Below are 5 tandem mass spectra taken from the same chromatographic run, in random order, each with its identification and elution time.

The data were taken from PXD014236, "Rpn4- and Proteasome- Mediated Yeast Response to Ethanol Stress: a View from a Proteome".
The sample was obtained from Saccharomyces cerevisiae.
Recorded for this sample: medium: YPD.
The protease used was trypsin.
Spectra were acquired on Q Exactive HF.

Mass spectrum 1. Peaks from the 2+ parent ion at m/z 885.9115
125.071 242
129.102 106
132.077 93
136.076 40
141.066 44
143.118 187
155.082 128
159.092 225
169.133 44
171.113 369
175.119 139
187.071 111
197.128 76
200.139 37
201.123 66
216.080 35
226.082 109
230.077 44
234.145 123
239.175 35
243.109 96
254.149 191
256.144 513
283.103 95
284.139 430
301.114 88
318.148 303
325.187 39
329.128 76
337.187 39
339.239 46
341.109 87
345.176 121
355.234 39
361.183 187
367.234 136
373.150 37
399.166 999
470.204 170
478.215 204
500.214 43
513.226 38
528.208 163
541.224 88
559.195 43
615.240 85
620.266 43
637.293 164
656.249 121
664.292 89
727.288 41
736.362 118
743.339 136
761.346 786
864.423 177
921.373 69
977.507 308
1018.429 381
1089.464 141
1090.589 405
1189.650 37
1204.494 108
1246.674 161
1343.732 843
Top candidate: VALPWDAPC[+57.0215]PWDESK
Confidence: very high
Fragment ions: [(399.166, "int. PWD"), (761.346, "y6"), (1018.429, "y8"), (171.113, "b2"), (159.092, "imm(W)"), (478.215, "y4"), (143.118, "a2"), (470.204, "int. PWDA"), (528.208, "int. PWDE"), (1089.464, "y9"), (743.339, "y6-H2O"), (234.145, "y2"), (345.176, "y3-H2O"), (656.249, "int. PC[+57.0215]PWD"), (1204.494, "y10"), (129.102, "y1-H2O"), (664.292, "y5"), (541.224, "int. PC[+57.0215]PW"), (615.240, "int. PWDES"), (329.128, "int. APC[+57.0215]"), (921.373, "y7"), (559.195, "int. C[+57.0215]PWD"), (727.288, "int. PWDAPC[+57.0215]"), (373.150, "int. WDA")]
tR = 89.3 min

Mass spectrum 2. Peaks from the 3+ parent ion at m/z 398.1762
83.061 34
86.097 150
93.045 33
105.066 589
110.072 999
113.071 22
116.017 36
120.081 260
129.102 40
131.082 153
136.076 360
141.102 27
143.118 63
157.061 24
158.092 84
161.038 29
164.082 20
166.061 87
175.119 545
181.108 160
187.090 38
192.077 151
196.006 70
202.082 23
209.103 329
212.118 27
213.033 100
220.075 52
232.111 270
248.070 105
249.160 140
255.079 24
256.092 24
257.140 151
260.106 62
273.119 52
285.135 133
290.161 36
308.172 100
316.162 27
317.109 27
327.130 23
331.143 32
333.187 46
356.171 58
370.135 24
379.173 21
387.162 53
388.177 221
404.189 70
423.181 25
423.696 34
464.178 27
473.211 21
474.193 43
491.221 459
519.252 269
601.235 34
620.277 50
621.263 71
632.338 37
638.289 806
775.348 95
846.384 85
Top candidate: SC[+57.0215]VAHFSNDR
Confidence: very high
Fragment ions: [(110.072, "imm(H)"), (638.289, "y5"), (175.119, "y1"), (491.221, "y4"), (209.103, "int. AH"), (232.111, "int. C[+57.0215]V-CO"), (120.081, "imm(F)"), (388.177, "y6(2+)"), (181.108, "int. AH-CO"), (257.140, "int. HF-CO"), (285.135, "int. HF"), (248.070, "b2"), (308.172, "int. VAH"), (775.348, "y6"), (846.384, "y7"), (158.092, "y1-NH3"), (621.263, "y5-NH3"), (404.189, "y3"), (260.106, "int. C[+57.0215]V"), (356.171, "int. AHF"), (387.162, "y3-NH3"), (273.119, "y2-NH3"), (220.075, "a2"), (620.277, "y5-H2O"), (474.193, "y4-NH3"), (423.696, "y7(2+)"), (331.143, "int. C[+57.0215]VA"), (317.109, "int. SND"), (464.178, "int. FSND"), (202.082, "int. SN"), (379.173, "y6-H2O(2+)"), (473.211, "y4-H2O")]
tR = 24.4 min

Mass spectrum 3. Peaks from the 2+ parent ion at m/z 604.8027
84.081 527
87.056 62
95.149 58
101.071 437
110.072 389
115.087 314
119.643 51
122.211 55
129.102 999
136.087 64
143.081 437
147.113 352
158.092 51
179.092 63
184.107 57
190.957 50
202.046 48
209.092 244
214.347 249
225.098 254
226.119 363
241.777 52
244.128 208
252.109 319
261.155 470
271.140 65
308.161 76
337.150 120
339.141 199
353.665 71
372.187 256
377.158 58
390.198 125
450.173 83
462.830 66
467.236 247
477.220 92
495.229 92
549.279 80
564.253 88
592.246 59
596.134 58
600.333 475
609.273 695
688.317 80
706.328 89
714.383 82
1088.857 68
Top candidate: AAQSHNPIENK
Confidence: very high
Fragment ions: [(129.102, "y1-H2O"), (609.273, "b6"), (84.081, "imm(K-NH3)"), (600.333, "y5"), (261.155, "y2"), (143.081, "b2"), (101.071, "imm(Q)"), (110.072, "imm(H)"), (147.113, "y1"), (252.109, "int. HN"), (115.087, "a2"), (372.187, "y3-H2O"), (225.098, "int. SH"), (467.236, "a5"), (244.128, "y2-NH3"), (339.141, "int. SHN"), (390.198, "y3"), (495.229, "b5"), (477.220, "b5-H2O"), (706.328, "b7"), (714.383, "y6"), (688.317, "b7-H2O"), (353.665, "b7(2+)"), (271.140, "b3"), (87.056, "imm(N)"), (592.246, "b6-NH3")]
tR = 19.8 min

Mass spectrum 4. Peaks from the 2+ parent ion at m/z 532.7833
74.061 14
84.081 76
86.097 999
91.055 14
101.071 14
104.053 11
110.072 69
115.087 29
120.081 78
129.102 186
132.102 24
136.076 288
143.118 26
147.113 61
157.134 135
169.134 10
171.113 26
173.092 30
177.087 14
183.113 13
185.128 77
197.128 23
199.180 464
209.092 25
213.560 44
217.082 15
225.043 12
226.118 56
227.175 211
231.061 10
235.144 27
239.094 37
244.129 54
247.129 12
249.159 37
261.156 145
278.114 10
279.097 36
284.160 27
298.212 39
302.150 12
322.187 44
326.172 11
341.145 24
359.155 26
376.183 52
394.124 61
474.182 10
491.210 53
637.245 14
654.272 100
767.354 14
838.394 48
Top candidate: LIAIYDDNK
Confidence: very high
Fragment ions: [(86.097, "imm(L/I)"), (199.180, "a2"), (136.076, "imm(Y)"), (227.175, "b2"), (129.102, "y1-H2O"), (261.156, "y2"), (157.134, "int. IA-CO"), (654.272, "y5"), (185.128, "int. IA"), (84.081, "imm(K-NH3)"), (147.113, "y1"), (394.124, "int. YDD"), (244.129, "y2-NH3"), (491.210, "y4"), (376.183, "y3"), (838.394, "y7"), (298.212, "b3"), (279.097, "int. YD"), (359.155, "y3-NH3"), (767.354, "y6"), (637.245, "y5-NH3"), (231.061, "int. DD"), (474.182, "y4-NH3")]
tR = 51.0 min

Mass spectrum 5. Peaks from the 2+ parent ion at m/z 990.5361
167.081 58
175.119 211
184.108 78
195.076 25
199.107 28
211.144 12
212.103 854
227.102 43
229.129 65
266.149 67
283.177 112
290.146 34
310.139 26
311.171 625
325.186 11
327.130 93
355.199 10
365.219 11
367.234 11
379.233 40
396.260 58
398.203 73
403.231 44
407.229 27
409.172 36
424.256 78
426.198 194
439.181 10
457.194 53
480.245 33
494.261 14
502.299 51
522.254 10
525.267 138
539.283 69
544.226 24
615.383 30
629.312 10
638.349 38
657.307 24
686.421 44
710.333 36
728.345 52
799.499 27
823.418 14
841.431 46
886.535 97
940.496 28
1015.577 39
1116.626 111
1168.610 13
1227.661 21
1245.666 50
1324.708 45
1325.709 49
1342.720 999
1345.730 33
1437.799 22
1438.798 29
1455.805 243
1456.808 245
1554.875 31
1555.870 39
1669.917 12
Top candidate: VDPNVLPETESLALVIDR
Confidence: very high
Fragment ions: [(1342.720, "y12"), (212.103, "int. PN"), (311.171, "int. PNV"), (1456.808, "y13 M+1"), (1455.805, "y13"), (175.119, "y1"), (426.198, "b4"), (525.267, "b5"), (1116.626, "y10"), (886.535, "y8"), (327.130, "int. DPN"), (424.256, "int. PNVL"), (184.108, "int. PN-CO"), (398.203, "a4"), (457.194, "int. PETE"), (502.299, "y4"), (1245.666, "y11"), (1325.709, "y12-H2O M+1"), (1324.708, "y12-H2O"), (686.421, "y6"), (403.231, "y3"), (227.102, "int. PE"), (1015.577, "y9"), (1555.870, "y14 M+1"), (638.349, "b6"), (409.172, "b4-NH3"), (290.146, "y2"), (1554.875, "y14"), (615.383, "y5"), (1438.798, "y13-H2O M+1"), (199.107, "int. PE-CO"), (799.499, "y7"), (657.307, "int. PETESL"), (544.226, "int. PETES"), (1437.799, "y13-H2O"), (1227.661, "y11-H2O"), (211.144, "int. LP")]
tR = 100.1 min